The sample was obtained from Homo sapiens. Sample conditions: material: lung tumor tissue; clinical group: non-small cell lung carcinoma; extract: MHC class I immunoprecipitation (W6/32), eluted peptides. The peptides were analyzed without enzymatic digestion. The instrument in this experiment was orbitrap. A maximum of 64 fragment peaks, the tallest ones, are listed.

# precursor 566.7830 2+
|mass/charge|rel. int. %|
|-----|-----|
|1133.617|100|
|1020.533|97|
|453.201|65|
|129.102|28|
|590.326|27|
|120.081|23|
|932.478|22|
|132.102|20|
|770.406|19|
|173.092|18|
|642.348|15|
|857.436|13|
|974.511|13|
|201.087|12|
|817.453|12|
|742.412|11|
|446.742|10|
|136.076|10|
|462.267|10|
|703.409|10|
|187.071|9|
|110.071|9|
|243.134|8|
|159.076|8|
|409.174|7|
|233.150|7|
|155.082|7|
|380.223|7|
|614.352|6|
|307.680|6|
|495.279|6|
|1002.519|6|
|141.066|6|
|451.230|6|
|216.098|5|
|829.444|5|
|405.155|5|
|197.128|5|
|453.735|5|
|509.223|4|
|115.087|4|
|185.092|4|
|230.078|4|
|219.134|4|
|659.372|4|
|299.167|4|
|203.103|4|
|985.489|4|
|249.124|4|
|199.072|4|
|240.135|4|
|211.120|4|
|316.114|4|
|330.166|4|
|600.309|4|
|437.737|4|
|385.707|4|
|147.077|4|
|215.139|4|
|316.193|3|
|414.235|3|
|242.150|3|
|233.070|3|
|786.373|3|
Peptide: AEDNIQSRSL
How sure: 0.99
Calculated monoisotopic mass: 1131.5520 Da
Precursor mass error: -0.5 ppm
Intensity explained: 18%
Cleavages seen: 7 of 9
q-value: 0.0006
Protein: Nebulin (NEB, P20929)
Location: 8370-8379
Organism: Homo sapiens
Neutral mass: 1131.551 Da
Order not fixed by the main ion series: A1-E2, S7-R8
Marked peaks: 590.326 -> y5, 932.478 -> y8, 132.102 -> y1, 173.092 -> a2, 201.087 -> b2, 817.453 -> y7, 462.267 -> y4, 703.409 -> y6, 219.134 -> y2, 316.114 -> b3